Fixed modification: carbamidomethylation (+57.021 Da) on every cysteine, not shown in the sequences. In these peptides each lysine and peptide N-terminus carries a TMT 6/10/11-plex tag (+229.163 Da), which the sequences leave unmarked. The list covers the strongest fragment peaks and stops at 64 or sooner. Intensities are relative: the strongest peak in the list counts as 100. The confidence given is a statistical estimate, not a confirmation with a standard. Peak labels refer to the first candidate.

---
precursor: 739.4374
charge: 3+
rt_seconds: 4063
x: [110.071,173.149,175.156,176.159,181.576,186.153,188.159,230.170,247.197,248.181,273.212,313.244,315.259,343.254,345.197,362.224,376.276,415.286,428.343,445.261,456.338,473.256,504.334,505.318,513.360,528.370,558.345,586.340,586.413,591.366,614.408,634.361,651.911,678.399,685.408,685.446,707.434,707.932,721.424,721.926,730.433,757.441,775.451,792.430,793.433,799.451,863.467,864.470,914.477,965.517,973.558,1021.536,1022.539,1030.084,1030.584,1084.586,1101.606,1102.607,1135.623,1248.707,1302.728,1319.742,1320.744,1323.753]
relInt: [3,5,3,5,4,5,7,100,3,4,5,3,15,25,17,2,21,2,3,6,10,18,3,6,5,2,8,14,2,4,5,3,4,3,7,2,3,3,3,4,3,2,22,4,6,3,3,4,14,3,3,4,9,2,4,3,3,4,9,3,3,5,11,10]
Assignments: {"whole tag": 230.170, "y5": 775.451, "y1": 376.276, "b2": 473.256, "b1": 345.197, "b6": 914.477, "b3": 586.340, "a3": 558.345, "b4": 685.408, "a2": 445.261, "y3": 591.366, "y8 2+": 651.911, "b9 2+ isotope": 721.926, "y2": 504.334, "y4": 678.399, "b5": 799.451, "b8": 1084.586, "b9 2+": 721.424, "internal-IGK": 528.370, "y5-H2O": 757.441}
Possible sequences:
1) DQLVNDIGKPSSQK [high]
PTMs: only the fixed ones | Error: +5.5 ppm | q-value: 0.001 | Protein: Diacylglycerol kinase eta (Dgkh, D3YXJ0) | Location: 594-607

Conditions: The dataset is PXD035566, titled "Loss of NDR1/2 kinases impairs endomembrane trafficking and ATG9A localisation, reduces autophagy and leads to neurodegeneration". Derived from Mus musculus. Recorded for this sample: strain: C57BL/6J background; material: hippocampus; time: postnatal day 20; extract: total proteome (phospho-enrichment flow-through), high-pH reversed-phase fraction; tmt mix: 5 control and 5 Ndr1/2 double knockout hippocampi; fraction: high-pH fraction 4. Proteins were digested with trypsin. Which instrument and fragmentation? Orbitrap Eclipse and HCD.